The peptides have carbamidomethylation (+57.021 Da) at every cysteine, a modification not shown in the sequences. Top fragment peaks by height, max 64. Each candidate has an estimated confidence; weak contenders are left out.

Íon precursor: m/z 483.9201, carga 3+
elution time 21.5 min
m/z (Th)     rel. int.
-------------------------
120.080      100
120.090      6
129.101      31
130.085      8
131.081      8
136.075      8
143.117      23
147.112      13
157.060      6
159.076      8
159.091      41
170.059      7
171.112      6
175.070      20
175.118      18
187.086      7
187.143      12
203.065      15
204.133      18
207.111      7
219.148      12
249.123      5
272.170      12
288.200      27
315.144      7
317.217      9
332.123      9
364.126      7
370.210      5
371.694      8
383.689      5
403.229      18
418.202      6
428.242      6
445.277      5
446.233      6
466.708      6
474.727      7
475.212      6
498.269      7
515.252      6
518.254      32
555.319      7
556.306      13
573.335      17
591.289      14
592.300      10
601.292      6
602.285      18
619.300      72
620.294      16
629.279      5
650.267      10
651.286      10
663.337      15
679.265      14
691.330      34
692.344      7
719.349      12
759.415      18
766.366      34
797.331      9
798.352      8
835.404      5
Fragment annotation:
y1 +K	147.112
y2 +G	204.133
y3 +I	317.217
y4 +Q	445.277
y5 +Q	573.335
y6 +W	759.415
b4	446.233
b6 +SS	620.294
b7 +A	691.330
y1-H2O	129.101
y1-NH3	130.085
y4-NH3	428.242
y5-NH3	556.306
y6-NH3++	371.694
b5-H2O	515.252
b6-H2O	602.285
a6	592.300
a7	663.337
imm. W	159.091
Suggested sequence: RSTTSSAWQQIGK
Reliability: 99%
Mods: none; Molecular formula: C61H100N20O21; Mass error: +0.9 ppm; Explained intensity: 31%; Cleavages seen: 8 of 12; Taxon: Caenorhabditis elegans; Observed mass: 1448.738 Da; Order not fixed by the main ion series: R1-T4

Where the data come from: Sampled organism(s): Caenorhabditis elegans. Conditions of this sample: material: embryos; treatment: heat stress (26 °C); extract: GFP-Trap immunoprecipitation. Protease: trypsin. Fragmentation was carried out by HCD, with Orbitrap Exploris 480 as the instrument.